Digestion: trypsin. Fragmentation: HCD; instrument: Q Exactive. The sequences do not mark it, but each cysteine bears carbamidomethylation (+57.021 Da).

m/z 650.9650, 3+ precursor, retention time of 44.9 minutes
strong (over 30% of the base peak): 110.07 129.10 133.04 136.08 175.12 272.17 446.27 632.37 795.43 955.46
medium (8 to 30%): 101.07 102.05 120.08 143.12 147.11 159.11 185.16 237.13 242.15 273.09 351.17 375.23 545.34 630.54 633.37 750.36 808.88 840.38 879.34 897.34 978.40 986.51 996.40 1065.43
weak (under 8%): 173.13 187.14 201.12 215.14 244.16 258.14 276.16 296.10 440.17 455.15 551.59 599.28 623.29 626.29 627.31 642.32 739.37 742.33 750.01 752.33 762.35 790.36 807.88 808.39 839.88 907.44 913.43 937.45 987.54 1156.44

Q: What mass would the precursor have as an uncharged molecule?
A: 1949.873 Da = 3 × (m/z − 1.00728).

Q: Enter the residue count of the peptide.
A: 17 residues long.

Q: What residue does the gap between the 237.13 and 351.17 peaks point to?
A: The observed gap, 114.04, agrees with the residue mass of asparagine (N), 114.04.

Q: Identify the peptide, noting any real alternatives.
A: VHNPCSDSVCYSVAVTR
Probability: 0.99
Competing matches: none in contention

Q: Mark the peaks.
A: 175.12 is y1, 276.16 is y2, 375.23 is y3, 446.27 is y4, 545.34 is y5, 632.37 is y6, 795.43 is y7, 955.46 is y8, 752.33 is y13^2+, 237.13 is b2, 351.17 is b3, 897.34 is b8, 996.40 is b9, 1156.44 is b10, 937.45 is y8-H2O, 879.34 is b8-H2O, 440.17 is b8-H2O^2+, 978.40 is b9-H2O, 173.13 is internal VT-CO, 201.12 is internal VT, 258.14 is internal SVA, 110.07 is immonium H, 133.04 is immonium C(cam), 136.08 is immonium Y

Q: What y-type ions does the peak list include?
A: y1, y2, y3, y4, y5, y6, y7, y8 and y13.

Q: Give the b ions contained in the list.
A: b2, b3, b8, b9 and b10.

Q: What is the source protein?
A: Signal-induced proliferation-associated 1-like protein 1 (SIPA1L1, O43166), residues 741 to 757.